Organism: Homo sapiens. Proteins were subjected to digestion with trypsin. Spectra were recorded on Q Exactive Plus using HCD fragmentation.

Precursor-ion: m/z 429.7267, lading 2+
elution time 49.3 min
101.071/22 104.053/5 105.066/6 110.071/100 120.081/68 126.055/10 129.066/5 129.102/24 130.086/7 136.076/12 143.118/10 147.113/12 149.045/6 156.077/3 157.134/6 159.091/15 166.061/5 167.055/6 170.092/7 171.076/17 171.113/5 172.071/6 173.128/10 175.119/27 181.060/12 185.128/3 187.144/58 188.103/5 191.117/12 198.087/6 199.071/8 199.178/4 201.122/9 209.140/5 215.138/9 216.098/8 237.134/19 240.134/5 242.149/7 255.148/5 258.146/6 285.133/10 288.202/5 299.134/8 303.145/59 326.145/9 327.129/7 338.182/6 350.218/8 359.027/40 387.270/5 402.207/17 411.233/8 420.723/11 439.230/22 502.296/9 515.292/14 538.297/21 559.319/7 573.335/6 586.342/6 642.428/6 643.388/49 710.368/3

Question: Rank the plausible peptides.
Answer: QSGAIVHF (0.99)

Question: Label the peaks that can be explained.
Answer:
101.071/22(a1) 104.053/5(unknown) 105.066/6(unknown) 110.071/100(immonium H) 120.081/68(immonium F) 126.055/10(unknown) 129.066/5(int. GA) 129.102/24(unknown) 130.086/7(unknown) 136.076/12(unknown) 143.118/10(unknown) 147.113/12(unknown) 149.045/6(unknown) 156.077/3(unknown) 157.134/6(int. AI-28) 159.091/15(unknown) 166.061/5(unknown) 167.055/6(unknown) 170.092/7(unknown) 171.076/17(unknown) 171.113/5(unknown) 172.071/6(unknown) 173.128/10(unknown) 175.119/27(unknown) 181.060/12(unknown) 185.128/3(int. AI) 187.144/58(unknown) 188.103/5(a2) 191.117/12(unknown) 198.087/6(b2-18) 199.071/8(b2-17) 199.178/4(unknown) 201.122/9(unknown) 209.140/5(int. VH-28) 215.138/9(unknown) 216.098/8(b2) 237.134/19(int. VH) 240.134/5(unknown) 242.149/7(int. GAI) 255.148/5(unknown) 258.146/6(unknown) 285.133/10(y2-18) 288.202/5(unknown) 299.134/8(unknown) 303.145/59(y2) 326.145/9(b4-18) 327.129/7(b4-17) 338.182/6(b7-18^2) 350.218/8(int. IVH) 359.027/40(unknown) 387.270/5(unknown) 402.207/17(y3) 411.233/8(unknown) 420.723/11(prec-18^2) 439.230/22(b5-18) 502.296/9(unknown) 515.292/14(y4) 538.297/21(b6-18) 559.319/7(unknown) 573.335/6(unknown) 586.342/6(y5) 642.428/6(unknown) 643.388/49(unknown) 710.368/3(unknown)